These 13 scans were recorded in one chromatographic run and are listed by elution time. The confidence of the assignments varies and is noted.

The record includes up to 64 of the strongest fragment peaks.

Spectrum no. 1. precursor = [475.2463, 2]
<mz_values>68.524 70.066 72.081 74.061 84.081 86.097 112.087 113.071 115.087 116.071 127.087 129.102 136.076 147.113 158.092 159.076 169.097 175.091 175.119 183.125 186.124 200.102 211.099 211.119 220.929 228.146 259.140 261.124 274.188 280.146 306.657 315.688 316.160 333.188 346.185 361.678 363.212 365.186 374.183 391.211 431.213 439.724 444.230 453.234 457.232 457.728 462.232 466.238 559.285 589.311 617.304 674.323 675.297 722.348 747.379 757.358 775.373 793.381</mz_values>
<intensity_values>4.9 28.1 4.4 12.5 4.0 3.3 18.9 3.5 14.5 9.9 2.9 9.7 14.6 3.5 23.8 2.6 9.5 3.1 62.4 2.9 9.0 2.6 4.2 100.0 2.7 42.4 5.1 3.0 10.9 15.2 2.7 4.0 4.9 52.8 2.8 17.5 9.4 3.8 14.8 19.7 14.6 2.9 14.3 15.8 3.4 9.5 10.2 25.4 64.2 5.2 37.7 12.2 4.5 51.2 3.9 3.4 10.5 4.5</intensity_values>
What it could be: {"ARYPEGTR": "99%"}
Protein match: Small ribosomal subunit protein bS1 (rpsA, Q9HZ71)
Peaks accounted for: 211.12 = b2-NH3, 559.29 = y5, 175.12 = y1, 333.19 = y3, 722.35 = y6, 228.15 = b2, 617.30 = b5, 70.07 = immonium P, 466.24 = prec-H2O²⁺, 158.09 = y1-NH3, 391.21 = b3, 112.09 = immonium R-NH3, 361.68 = y6²⁺, 280.15 = y5²⁺, 374.18 = b3-NH3, 431.21 = y7-NH3²⁺, 136.08 = immonium Y, 74.06 = immonium T, 674.32 = b6, 775.37 = b7, 462.23 = y4, 363.21 = a3, 589.31 = a5, 259.14 = y2-NH3, 316.16 = y3-NH3, 747.38 = a7, 757.36 = b7-H2O, 261.12 = internal YP, 439.72 = y7²⁺, 159.08 = internal GT

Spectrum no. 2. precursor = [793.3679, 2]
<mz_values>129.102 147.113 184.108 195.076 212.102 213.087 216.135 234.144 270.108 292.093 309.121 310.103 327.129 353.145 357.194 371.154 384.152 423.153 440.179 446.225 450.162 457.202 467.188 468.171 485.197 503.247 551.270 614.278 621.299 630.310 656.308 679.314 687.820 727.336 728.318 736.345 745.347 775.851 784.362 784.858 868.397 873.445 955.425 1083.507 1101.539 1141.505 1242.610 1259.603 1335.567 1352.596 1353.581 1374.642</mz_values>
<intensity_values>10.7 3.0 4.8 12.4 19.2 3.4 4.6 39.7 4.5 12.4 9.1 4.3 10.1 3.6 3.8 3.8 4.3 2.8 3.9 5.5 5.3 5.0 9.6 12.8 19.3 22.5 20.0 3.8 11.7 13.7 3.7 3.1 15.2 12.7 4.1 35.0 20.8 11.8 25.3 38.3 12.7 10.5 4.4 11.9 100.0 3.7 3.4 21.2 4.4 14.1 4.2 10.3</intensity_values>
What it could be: {"NPDGTPMKNQGPDSK": "99%"}
Protein match: Outer membrane protein assembly factor BamA (opr86, Q9HXY4)
Peaks accounted for: 1101.54 = y10, 234.14 = y2, 784.86 = prec-NH3²⁺, 736.35 = y14²⁺, 784.36 = prec-H2O²⁺, 503.25 = y5, 1259.60 = y12, 745.35 = y7, 551.27 = y10²⁺, 485.20 = b5, 212.10 = b2, 687.82 = y13²⁺, 1352.60 = b13, 630.31 = y12²⁺, 468.17 = b5-NH3, 727.34 = y7-H2O, 195.08 = b2-NH3, 1083.51 = b10, 621.30 = y12-H2O²⁺, 129.10 = y1-H2O, 873.45 = y8, 1374.64 = y13, 327.13 = b3, 467.19 = b5-H2O, 309.12 = b3-H2O, 446.23 = y4, 457.20 = a5, 184.11 = a2, 216.14 = y2-H2O, 270.11 = internal PDG, 1335.57 = b13-NH3, 955.43 = b9, 384.15 = b4, 310.10 = b3-NH3, 728.32 = y7-NH3, 357.19 = internal PMK, 614.28 = y6-NH3, 371.15 = internal PDGT, 213.09 = internal PD, 679.31 = y13-NH3²⁺, 147.11 = y1

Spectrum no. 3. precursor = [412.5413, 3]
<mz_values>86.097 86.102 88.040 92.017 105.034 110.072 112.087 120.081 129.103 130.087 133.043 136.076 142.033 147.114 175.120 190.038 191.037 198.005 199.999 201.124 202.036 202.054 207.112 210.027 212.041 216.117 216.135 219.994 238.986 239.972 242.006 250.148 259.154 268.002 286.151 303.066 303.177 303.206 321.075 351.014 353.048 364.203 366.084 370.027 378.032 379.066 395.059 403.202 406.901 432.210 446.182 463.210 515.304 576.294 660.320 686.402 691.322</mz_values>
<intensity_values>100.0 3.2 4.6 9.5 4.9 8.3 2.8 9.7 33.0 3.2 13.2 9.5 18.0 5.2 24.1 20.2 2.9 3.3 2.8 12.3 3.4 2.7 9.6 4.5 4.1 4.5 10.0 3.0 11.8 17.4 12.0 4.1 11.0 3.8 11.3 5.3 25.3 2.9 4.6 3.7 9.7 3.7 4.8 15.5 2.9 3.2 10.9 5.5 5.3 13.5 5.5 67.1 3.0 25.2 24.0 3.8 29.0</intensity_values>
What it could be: {"SKESIDLC[+57.0215]QR": "99%"}
Protein match: Glutathione peroxidase (PA1287, Q9I457)
Peaks accounted for: 86.10 = immonium L/I, 463.21 = y3, 691.32 = y5, 303.18 = y2, 576.29 = y4, 175.12 = y1, 660.32 = b6, 432.21 = b4, 133.04 = immonium C(cam), 201.12 = internal SI, 286.15 = y2-NH3, 216.14 = b2, 446.18 = y3-NH3, 88.04 = immonium D, 112.09 = immonium R-NH3

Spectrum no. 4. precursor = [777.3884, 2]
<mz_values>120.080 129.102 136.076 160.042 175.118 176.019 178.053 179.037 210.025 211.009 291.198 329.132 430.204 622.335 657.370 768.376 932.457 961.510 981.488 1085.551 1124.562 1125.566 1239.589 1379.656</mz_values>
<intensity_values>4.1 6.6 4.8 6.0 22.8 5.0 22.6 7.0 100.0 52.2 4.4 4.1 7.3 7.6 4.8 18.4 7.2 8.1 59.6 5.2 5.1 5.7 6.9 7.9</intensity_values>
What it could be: {"SARDYPLEQGYVR": "90%"}
Protein match: PvdL (pvdL, Q9I157)
Peaks accounted for: 175.12 = y1, 768.38 = prec-H2O²⁺, 961.51 = y8, 1379.66 = b12, 622.34 = y5, 430.20 = b4, 932.46 = b8, 1239.59 = y10, 1125.57 = y9 M+1, 1124.56 = y9, 136.08 = immonium Y

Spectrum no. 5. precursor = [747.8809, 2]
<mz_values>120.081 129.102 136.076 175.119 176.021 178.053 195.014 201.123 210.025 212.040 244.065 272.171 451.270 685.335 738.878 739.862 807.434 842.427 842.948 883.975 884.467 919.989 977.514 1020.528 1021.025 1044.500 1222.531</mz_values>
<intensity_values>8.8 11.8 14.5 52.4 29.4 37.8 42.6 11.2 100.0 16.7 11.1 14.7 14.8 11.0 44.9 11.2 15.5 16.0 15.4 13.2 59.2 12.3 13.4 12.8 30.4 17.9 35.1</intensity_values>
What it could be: {"ATTREEINEYLR": "90%"}
Protein match: Glyceraldehyde-3-phosphate dehydrogenase-like protein (gap2, Q02PG5)
Peaks accounted for: 175.12 = y1, 738.88 = prec-H2O²⁺, 1044.50 = b9, 807.43 = y6, 451.27 = y3, 136.08 = immonium Y

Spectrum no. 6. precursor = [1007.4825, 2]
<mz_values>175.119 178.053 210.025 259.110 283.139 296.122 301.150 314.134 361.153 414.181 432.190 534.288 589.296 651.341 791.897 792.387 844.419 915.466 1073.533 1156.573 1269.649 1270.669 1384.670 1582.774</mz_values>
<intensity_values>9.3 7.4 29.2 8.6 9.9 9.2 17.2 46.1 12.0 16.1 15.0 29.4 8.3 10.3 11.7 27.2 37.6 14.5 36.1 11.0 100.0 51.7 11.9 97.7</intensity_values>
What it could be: {"MTAGAPTDPVSAAYFGTTAGK": "90%"}
Protein match: (S)-ureidoglycine aminohydrolase cupin domain-containing protein (PA2318, Q9I1F7)
Peaks accounted for: 1269.65 = y13, 1582.77 = y16, 314.13 = internal PTD, 844.42 = y8, 1073.53 = y11, 534.29 = y6, 301.15 = internal TAGA, 414.18 = b5-H2O, 432.19 = b5, 915.47 = y9, 361.15 = b4, 1384.67 = y14, 791.90 = y16²⁺, 296.12 = internal PTD-H2O, 589.30 = internal PVSAAY

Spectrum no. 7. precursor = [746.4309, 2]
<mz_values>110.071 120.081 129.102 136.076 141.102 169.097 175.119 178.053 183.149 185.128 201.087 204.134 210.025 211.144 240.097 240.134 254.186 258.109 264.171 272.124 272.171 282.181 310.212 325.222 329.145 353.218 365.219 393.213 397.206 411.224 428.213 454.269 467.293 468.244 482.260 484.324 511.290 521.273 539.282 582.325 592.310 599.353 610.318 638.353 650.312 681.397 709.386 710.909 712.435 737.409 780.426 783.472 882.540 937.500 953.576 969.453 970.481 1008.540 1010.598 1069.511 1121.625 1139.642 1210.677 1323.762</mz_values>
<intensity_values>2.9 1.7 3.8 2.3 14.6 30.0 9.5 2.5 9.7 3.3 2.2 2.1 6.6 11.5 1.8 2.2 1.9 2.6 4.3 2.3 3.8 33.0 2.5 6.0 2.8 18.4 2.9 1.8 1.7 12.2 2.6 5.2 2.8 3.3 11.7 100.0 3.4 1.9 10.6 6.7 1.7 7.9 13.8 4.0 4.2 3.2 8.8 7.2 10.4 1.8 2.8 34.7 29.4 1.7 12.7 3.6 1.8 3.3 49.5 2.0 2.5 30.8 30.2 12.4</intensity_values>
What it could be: {"APLAEGAVALDPLVR": "99%"}
Protein match: Pyochelin synthetase PchF (pchF, Q9HWG4)
Peaks accounted for: 484.32 = y4, 1010.60 = y10, 783.47 = y7, 282.18 = b3, 1139.64 = y11, 1210.68 = y12, 169.10 = b2, 882.54 = y8, 353.22 = b4, 141.10 = a2, 610.32 = b7, 953.58 = y9, 1323.76 = y13, 411.22 = internal PLAE, 482.26 = b5, 211.14 = internal PL, 539.28 = b6, 712.44 = y6, 183.15 = internal PL-CO, 175.12 = y1, 709.39 = b8, 599.35 = y5, 710.91 = y14²⁺, 582.33 = y5-NH3, 325.22 = a4, 454.27 = a5, 264.17 = b3-H2O, 511.29 = a6, 185.13 = internal LA, 468.24 = internal PLAEG, 1008.54 = b11, 681.40 = a8, 467.29 = y4-NH3, 780.43 = b9, 329.15 = internal AEGA, 258.11 = internal AEG, 310.21 = internal PLV, 1121.63 = y11-H2O, 201.09 = internal AE, 521.27 = b6-H2O, 254.19 = a3, 240.10 = internal AEG-H2O, 592.31 = b7-H2O, 397.21 = internal ALDP

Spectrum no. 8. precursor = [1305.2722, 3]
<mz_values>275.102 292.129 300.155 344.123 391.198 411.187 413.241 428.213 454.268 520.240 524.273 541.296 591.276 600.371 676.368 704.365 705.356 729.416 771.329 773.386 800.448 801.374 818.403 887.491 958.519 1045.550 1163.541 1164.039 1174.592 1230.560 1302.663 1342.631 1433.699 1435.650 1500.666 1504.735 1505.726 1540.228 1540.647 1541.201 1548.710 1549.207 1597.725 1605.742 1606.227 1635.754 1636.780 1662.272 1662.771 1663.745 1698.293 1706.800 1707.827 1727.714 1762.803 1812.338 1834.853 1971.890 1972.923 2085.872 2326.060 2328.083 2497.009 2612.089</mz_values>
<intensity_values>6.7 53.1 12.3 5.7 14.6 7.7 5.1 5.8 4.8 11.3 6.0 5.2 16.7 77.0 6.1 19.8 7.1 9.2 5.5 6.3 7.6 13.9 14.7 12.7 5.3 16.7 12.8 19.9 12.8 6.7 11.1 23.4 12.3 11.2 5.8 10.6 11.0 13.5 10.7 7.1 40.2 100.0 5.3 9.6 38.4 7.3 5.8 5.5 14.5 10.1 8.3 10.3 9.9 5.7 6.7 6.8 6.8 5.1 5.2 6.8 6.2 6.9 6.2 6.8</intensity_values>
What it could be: {"YQVEALNPEGEPFNPEQHQAMAMQESASAEPGSVLK": "99%"}
Protein match: Protein GrpE (grpE, Q9HV42)
Peaks accounted for: 1549.21 = y29²⁺ M+1, 600.37 = y6, 292.13 = b2, 1548.71 = y29²⁺, 1342.63 = y25²⁺, 1164.04 = y22²⁺ M+1, 704.37 = b6, 1045.55 = y11, 591.28 = b5, 818.40 = b7, 391.20 = b3, 1662.77 = y31²⁺ M+1, 801.37 = b7-NH3, 1174.59 = y12, 1163.54 = y22²⁺, 887.49 = y9, 300.16 = internal VEA, 1433.70 = y14, 520.24 = b4, 1435.65 = y27²⁺, 1302.66 = y13, 1505.73 = y15 M+1, 1504.74 = y15, 1706.80 = y17, 1605.74 = y30²⁺, 729.42 = y7, 800.45 = y8, 1635.75 = y16, 1834.85 = y18, 275.10 = b2-NH3, 1230.56 = b11, 2326.06 = y22, 676.37 = a6, 428.21 = internal QVEA, 1662.27 = y31²⁺, 958.52 = y10, 1971.89 = y19, 413.24 = internal VEAL, 454.27 = internal PGSVL

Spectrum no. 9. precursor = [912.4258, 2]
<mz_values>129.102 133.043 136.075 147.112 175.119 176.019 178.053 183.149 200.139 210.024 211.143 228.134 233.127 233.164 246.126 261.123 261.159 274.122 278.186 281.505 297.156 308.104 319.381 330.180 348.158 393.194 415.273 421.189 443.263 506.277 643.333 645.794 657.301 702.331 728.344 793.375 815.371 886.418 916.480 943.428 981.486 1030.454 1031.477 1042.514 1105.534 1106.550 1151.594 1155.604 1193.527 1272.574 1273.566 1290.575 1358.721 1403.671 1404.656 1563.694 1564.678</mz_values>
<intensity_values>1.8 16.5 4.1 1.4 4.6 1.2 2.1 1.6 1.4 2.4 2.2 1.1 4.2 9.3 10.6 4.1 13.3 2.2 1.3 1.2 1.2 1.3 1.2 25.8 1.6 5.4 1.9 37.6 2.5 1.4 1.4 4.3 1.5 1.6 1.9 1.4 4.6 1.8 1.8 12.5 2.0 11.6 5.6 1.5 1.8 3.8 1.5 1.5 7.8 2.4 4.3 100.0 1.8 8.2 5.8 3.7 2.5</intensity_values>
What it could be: {"LFC[+57.0215]LPYSGASAMTYSR": "99%"}
Protein match: Probable thioesterase (PA2411, Q9I170)
Peaks accounted for: 1290.58 = y12, 421.19 = b3, 133.04 = immonium C(cam), 261.16 = b2, 943.43 = y9, 1030.45 = y10, 246.13 = internal C[+57.0215]L-CO, 233.16 = a2, 1403.67 = y13, 1193.53 = y11, 393.19 = a3, 175.12 = y1, 815.37 = y7, 645.79 = y12²⁺, 1273.57 = y12-NH3, 233.13 = internal PY-CO, 261.12 = internal PY, 136.08 = immonium Y, 1563.69 = y14, 1272.57 = y12-H2O, 211.14 = internal LP, 274.12 = internal C[+57.0215]L, 728.34 = y6, 886.42 = y8, 183.15 = internal LP-CO, 348.16 = internal PYS, 702.33 = y13²⁺, 657.30 = y5, 308.10 = internal FC[+57.0215]

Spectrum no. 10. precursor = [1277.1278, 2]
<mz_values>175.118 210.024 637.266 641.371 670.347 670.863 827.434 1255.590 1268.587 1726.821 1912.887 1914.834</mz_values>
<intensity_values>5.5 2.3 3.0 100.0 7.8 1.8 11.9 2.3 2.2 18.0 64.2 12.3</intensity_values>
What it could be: {"[-17.0265]-QQWQTLPFSDRQIDADPQLQR": "60%"}
Peaks accounted for: 641.37 = y5, 1912.89 = b16, 1726.82 = b14, 827.43 = y7, 670.35 = y11²⁺, 175.12 = y1, 637.27 = b5-H2O

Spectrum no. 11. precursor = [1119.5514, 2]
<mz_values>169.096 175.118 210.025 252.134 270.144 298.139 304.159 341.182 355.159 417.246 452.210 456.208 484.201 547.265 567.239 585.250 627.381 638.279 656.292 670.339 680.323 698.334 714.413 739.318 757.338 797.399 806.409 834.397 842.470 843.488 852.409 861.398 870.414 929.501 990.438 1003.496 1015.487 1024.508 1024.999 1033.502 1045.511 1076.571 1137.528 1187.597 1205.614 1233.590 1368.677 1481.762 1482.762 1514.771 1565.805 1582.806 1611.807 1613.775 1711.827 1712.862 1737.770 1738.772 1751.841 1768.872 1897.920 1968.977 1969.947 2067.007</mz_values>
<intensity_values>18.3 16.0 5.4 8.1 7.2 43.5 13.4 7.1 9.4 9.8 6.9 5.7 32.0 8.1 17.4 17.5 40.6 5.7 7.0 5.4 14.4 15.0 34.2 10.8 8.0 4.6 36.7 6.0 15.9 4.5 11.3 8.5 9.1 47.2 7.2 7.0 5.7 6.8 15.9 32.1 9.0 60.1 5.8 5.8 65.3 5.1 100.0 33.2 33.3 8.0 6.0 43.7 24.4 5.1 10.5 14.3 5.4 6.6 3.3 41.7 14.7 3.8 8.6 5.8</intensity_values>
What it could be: {"ATPAEGETLYEFSQSPLLER": "99%"}
Protein match: L-2,4-diaminobutyrate:2-ketoglutarate 4-aminotransferase, PvdH (pvdH, Q9I168)
Peaks accounted for: 1368.68 = y11, 1205.61 = y10, 1076.57 = y9, 929.50 = y8, 1582.81 = y13, 298.14 = internal PAE, 1768.87 = y15, 627.38 = y5, 714.41 = y6, 1482.76 = y12 M+1, 1481.76 = y12, 484.20 = internal PAEGE, 169.10 = internal PA, 585.25 = internal PAEGET, 175.12 = y1, 842.47 = y7, 1025.00 = y18-NH3²⁺, 1897.92 = y16, 304.16 = y2, 852.41 = b9-H2O, 739.32 = b8-H2O, 1711.83 = y14, 417.25 = y3, 355.16 = internal PAEG, 870.41 = b9, 252.13 = b3-H2O, 757.34 = b8, 270.14 = b3, 341.18 = b4, 656.29 = b7, 452.21 = b5-H2O, 1024.51 = y18-H2O²⁺, 1187.60 = y10-H2O, 638.28 = b7-H2O, 1968.98 = y17, 1751.84 = y15-NH3

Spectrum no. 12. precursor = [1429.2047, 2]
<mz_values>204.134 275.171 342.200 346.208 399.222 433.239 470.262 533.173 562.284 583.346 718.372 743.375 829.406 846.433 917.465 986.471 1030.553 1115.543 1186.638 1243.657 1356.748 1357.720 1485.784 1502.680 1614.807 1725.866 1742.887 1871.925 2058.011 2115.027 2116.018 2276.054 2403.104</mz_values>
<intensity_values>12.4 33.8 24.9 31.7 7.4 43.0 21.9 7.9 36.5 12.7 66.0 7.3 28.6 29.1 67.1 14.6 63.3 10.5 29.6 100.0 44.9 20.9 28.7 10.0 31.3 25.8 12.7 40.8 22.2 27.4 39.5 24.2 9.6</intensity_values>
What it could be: {"LDLLGAC[+57.0215]GWEQEELGGVLAQGVESAAGK": "99%"}
Protein match: Outer membrane assembly lipoprotein YfiO (PA5441, Q9HTC5)
Peaks accounted for: 1243.66 = y14, 917.47 = y10, 718.37 = y8, 1030.55 = y11, 1356.75 = y15, 433.24 = y5, 1871.93 = y19, 2116.02 = y21 M+1, 562.28 = y6, 275.17 = y3, 346.21 = y4, 1614.81 = y17, 1186.64 = y13, 846.43 = y9, 1485.78 = y16, 829.41 = y9-NH3, 2115.03 = y21, 1725.87 = y18-NH3, 342.20 = b3, 2058.01 = y20, 986.47 = b9, 583.35 = b6, 1742.89 = y18, 204.13 = y2, 2403.10 = y24, 399.22 = internal DLLG, 743.38 = b7

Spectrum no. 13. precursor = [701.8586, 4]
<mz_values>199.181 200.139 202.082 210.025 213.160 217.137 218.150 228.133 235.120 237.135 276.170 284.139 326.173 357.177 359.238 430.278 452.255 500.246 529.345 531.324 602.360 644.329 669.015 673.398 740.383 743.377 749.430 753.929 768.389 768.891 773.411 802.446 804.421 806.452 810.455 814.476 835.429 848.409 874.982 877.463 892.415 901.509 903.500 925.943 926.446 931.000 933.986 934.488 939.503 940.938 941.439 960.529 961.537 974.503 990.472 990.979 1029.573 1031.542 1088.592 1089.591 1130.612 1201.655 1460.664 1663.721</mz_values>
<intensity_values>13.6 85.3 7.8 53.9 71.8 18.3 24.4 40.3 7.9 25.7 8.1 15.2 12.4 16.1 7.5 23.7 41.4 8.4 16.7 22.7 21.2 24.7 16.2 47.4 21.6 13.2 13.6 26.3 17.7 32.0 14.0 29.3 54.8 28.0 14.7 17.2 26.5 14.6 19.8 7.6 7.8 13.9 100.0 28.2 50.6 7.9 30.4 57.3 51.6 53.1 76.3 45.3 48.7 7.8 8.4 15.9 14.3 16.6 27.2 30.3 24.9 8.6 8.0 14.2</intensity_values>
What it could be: {"VLIANSNLVPHWATWEHFNELDAK": "90%"}
Protein match: Urocanate hydratase (hutU, Q9HU83)
Peaks accounted for: 200.14 = y2-H2O, 941.44 = y15²⁺ M+1, 213.16 = b2, 940.94 = y15²⁺, 218.15 = y2, 990.98 = y16²⁺ M+1, 990.47 = y16²⁺, 892.42 = y14²⁺

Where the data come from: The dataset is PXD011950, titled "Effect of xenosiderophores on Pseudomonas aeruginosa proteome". Sample from Pseudomonas aeruginosa PAO1. The study asks how Pseudomonas aeruginosa changes its proteome when it senses siderophores made by other microbes (xenosiderophores). PAO1 was grown under iron starvation with or without different xenosiderophores, and cell lysates were analysed by shotgun proteomics in biological triplicates. Sample details: strain: PAO1; material: cell lysate; medium: iron-starvation medium. The proteins were cleaved with trypsin. MS/MS acquired on Q Exactive.